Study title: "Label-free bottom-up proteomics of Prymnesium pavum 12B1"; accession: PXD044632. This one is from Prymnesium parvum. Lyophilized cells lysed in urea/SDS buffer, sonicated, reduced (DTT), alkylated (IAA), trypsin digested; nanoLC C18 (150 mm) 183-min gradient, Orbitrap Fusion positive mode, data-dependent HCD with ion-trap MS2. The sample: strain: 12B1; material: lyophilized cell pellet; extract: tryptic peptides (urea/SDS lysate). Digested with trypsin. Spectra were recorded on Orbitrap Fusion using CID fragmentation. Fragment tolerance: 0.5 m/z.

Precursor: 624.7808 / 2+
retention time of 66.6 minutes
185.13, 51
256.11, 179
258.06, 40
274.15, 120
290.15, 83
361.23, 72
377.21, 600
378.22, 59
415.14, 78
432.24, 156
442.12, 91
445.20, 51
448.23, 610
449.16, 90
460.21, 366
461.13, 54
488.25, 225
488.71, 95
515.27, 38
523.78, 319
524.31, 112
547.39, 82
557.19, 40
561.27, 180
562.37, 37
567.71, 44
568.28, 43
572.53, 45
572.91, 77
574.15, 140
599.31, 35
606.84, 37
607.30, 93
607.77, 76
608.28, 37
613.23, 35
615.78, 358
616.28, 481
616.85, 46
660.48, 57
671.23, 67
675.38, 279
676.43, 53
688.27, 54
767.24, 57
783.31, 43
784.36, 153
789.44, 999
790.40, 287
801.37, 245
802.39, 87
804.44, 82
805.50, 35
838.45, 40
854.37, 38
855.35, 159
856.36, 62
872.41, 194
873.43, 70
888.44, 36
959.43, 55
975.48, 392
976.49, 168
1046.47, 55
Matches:
  DSAWNNLASDR	0.99
Elemental formula: C51H77N17O20
Monoisotopic mass: 1247.5531 Da
Intensity explained: 78%
Backbone bonds with an ion: 8 of 10
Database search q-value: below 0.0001
Source protein: Guanine nucleotide-binding protein subunit beta-like protein (AB1Y20_014234, A0AB34ID48)
Protein positions: 6-16
Species: Prymnesium parvum
Measured neutral mass: 1247.547 Da
Peak assignments:
185.13, 51 = b2-H2O
256.11, 179 = b3-H2O
258.06, 40 = ?
274.15, 120 = b3
290.15, 83 = y2
361.23, 72 = ?
377.21, 600 = y3
378.22, 59 = y3 M+1
415.14, 78 = ?
432.24, 156 = a4
442.12, 91 = b4-H2O
445.20, 51 = ?
448.23, 610 = y4
449.16, 90 = y4 M+1
460.21, 366 = b4
461.13, 54 = b4 M+1
488.25, 225 = y8^2
488.71, 95 = ?
515.27, 38 = ?
523.78, 319 = y9^2
524.31, 112 = ?
547.39, 82 = ?
557.19, 40 = b5-NH3
561.27, 180 = y5
562.37, 37 = y5 M+1
567.71, 44 = ?
568.28, 43 = ?
572.53, 45 = ?
572.91, 77 = ?
574.15, 140 = b5
599.31, 35 = ?
606.84, 37 = ?
607.30, 93 = ?
607.77, 76 = ?
608.28, 37 = ?
613.23, 35 = ?
615.78, 358 = precursor-H2O^2
616.28, 481 = ?
616.85, 46 = ?
660.48, 57 = ?
671.23, 67 = b6-NH3
675.38, 279 = y6
676.43, 53 = y6 M+1
688.27, 54 = b6
767.24, 57 = ?
783.31, 43 = b7-H2O
784.36, 153 = b7-NH3
789.44, 999 = y7
790.40, 287 = y7 M+1
801.37, 245 = b7
802.39, 87 = b7 M+1
804.44, 82 = ?
805.50, 35 = ?
838.45, 40 = ?
854.37, 38 = b8-H2O
855.35, 159 = b8-NH3
856.36, 62 = b8-NH3 M+1
872.41, 194 = b8
873.43, 70 = b8 M+1
888.44, 36 = ?
959.43, 55 = b9
975.48, 392 = y8
976.49, 168 = y8 M+1
1046.47, 55 = ?